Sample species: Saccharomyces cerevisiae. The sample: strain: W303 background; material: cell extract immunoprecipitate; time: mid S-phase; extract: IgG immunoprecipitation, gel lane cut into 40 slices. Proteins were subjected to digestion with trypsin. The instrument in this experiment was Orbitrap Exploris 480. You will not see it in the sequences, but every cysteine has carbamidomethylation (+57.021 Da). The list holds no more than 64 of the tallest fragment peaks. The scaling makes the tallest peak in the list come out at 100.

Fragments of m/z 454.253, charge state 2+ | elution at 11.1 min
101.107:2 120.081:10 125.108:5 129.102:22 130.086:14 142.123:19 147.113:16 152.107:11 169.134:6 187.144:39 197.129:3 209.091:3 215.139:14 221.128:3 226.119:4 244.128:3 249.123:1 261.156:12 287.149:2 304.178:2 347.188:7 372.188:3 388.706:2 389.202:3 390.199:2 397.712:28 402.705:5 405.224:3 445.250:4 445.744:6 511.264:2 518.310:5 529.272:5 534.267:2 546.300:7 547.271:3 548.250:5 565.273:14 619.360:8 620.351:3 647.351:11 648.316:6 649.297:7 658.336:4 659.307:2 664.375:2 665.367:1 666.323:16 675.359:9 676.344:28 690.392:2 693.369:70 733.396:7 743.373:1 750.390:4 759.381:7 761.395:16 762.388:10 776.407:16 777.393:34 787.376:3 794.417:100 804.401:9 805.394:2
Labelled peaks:
101.11 → immonium K
120.08 → immonium F
129.10 → y1-H2O
130.09 → y1-NH3
147.11 → y1
187.14 → a2
197.13 → b2-H2O
215.14 → b2
221.13 → int(TF-CO)
244.13 → y2-NH3
249.12 → int(TF)
261.16 → y2
304.18 → int(FR)
347.19 → y5++
372.19 → y3-H2O
388.71 → y6-H2O++
389.20 → y6-NH3++
390.20 → y3
397.71 → y6++
405.22 → int(TFR)
445.25 → parent-H2O++
445.74 → parent-NH3++
518.31 → b4
529.27 → y4-NH3
534.27 → int(TFRE)
546.30 → y4
619.36 → a5
647.35 → b5
675.36 → y5-H2O
676.34 → y5-NH3
693.37 → y5
733.40 → a6
761.40 → b6
776.41 → y6-H2O
777.39 → y6-NH3
794.42 → y6
Leading candidate: LTFRENK, 0.99
Modified residues: none | Chemical formula: C40H66N12O12 | Theoretical neutral mass: 906.4923 Da | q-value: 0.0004 | Neutral mass: 906.491 Da | Residues whose order the peaks leave open: none